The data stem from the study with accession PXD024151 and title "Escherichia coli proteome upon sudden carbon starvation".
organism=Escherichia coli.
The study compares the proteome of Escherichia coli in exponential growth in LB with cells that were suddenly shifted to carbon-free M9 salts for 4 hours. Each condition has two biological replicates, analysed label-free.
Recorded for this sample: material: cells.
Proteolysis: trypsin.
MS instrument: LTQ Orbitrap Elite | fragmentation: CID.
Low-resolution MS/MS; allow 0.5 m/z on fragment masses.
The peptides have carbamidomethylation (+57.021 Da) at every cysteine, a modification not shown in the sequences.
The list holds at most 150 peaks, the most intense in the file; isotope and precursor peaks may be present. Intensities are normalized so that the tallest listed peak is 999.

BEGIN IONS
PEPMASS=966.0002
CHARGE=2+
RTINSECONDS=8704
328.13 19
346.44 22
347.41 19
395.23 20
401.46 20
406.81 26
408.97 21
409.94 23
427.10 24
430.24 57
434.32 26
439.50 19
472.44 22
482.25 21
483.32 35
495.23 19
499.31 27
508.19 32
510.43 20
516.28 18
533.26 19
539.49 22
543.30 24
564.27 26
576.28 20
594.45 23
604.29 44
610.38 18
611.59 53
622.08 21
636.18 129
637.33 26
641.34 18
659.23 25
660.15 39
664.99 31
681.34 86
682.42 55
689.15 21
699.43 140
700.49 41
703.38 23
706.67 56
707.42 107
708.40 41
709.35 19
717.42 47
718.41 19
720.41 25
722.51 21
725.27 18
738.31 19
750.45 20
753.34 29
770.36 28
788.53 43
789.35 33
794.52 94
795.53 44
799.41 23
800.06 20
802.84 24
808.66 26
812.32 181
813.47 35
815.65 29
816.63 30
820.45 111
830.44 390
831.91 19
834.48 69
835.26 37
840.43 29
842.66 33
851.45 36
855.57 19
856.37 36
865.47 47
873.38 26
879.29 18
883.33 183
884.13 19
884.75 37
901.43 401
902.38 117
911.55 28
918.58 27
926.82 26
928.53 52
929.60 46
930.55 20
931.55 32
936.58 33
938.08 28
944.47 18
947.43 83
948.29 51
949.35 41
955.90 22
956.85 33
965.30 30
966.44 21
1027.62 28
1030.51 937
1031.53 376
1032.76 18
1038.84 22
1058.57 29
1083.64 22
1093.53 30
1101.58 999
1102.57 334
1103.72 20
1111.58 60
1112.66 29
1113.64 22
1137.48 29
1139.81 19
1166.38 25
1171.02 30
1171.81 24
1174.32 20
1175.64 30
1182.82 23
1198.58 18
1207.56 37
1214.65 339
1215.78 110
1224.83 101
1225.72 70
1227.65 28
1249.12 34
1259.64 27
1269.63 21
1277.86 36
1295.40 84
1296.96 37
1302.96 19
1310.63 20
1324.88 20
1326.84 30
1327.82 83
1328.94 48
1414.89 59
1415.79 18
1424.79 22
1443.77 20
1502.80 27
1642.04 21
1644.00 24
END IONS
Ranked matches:
1. GGEADSSLIAPLLAGAFADR (confidence 0.99)
Chemical formula: C84H135N23O29; Calculated monoisotopic mass: 1929.9796 Da; Share of listed intensity explained: 64%; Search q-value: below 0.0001; Protein: ATP-dependent RNA helicase HrpB (hrpB, P37024); Location: 480-499; Observed mass: 1929.986 Da; Stretches of unproven order: G1-D5, P11-L12, G15-A16, F17-R20
Matched peaks: 508.19 y4 | 636.18 y6 | 707.42 y7 | 820.45 y8 | 1030.51 y10 | 1101.58 y11 | 1214.65 y12 | 1327.82 y13 | 1414.89 y14 | 430.24 b5 | 604.29 b7 | 717.42 b8 | 830.44 b9 | 901.43 b10 | 1111.58 b12 | 1224.83 b13 | 1295.40 b14 | 499.31 b6-H2O | 699.43 b8-H2O | 812.32 b9-H2O | 883.33 b10-H2O | 1093.53 b12-H2O | 637.33 y6 isotope | 700.49 b8-H2O isotope | 708.40 y7 isotope | 718.41 b8 isotope | 813.47 b9-H2O isotope | 884.13 b10-H2O isotope | 902.38 b10 isotope | 1031.53 y10 isotope | 1102.57 y11 isotope | 1112.66 b12 isotope | 1215.78 y12 isotope | 1225.72 b13 isotope | 1328.94 y13 isotope | 1415.79 y14 isotope